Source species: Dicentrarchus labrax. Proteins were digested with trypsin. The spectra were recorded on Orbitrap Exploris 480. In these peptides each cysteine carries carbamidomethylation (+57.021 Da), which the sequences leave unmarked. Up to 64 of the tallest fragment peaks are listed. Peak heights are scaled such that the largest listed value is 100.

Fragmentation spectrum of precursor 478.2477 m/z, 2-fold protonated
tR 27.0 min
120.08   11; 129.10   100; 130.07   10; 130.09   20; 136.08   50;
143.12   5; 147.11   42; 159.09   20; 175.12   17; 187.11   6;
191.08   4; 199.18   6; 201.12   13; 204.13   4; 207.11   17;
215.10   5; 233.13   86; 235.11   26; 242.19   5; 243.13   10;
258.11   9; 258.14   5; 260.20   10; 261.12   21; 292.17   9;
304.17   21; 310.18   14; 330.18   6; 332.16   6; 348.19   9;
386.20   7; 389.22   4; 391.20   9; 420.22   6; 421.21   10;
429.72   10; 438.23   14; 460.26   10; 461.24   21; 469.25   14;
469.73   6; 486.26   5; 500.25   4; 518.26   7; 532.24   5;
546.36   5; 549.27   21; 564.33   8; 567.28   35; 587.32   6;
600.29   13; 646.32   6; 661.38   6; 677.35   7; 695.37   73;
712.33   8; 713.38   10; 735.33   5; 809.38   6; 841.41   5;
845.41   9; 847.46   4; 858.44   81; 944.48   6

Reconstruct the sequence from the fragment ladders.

The precursor has m/z 478.2477 and charge 2+, which gives a neutral mass of 954.481 Da.

y ladder, starting at 19.018 for water plus a proton, read from the C-terminus:
y1 147.11: +128.09 = K
y2 310.18: +163.07 = Y
y3 438.23: +128.05 = Q
y4 567.28: +129.05 = E
y5 695.37: +128.09 = K
y6 858.44: +163.07 = Y
Remainder from the last y ion to MH+: 97.05 = P

b ions, from the N-terminus, starting at a proton (1.007):
b2 261.12: +260.11 = possibly L/I + M(+15.99), or P + Y
b3 389.22: +128.10 = K
b4 518.26: +129.04 = E
b5 646.32: +128.06 = Q
b6 809.38: +163.06 = Y
Step from the last b ion to MH+ less water: 128.10 = K

The peptide PYKEQYK is the match, with a theoretical mass of 954.481 Da.

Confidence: firm
What each peak is: y1-H2O = 129.10, y1-NH3 = 130.09, imm. Y = 136.08, y1 = 147.11, a2 = 233.13, internal EQ = 258.11, internal KE = 258.14, b2 = 261.12, y2-H2O = 292.17, y2 = 310.18, y5++ = 348.19, internal KEQ = 386.20, b3 = 389.22, y3-H2O = 420.22, y6++ = 429.72, y3 = 438.23, parent-H2O++ = 469.25, parent-NH3++ = 469.73, b4-H2O = 500.25, b4 = 518.26, y4-H2O = 549.27, y4 = 567.28, b5 = 646.32, y5 = 695.37, b6 = 809.38, y6-NH3 = 841.41, y6 = 858.44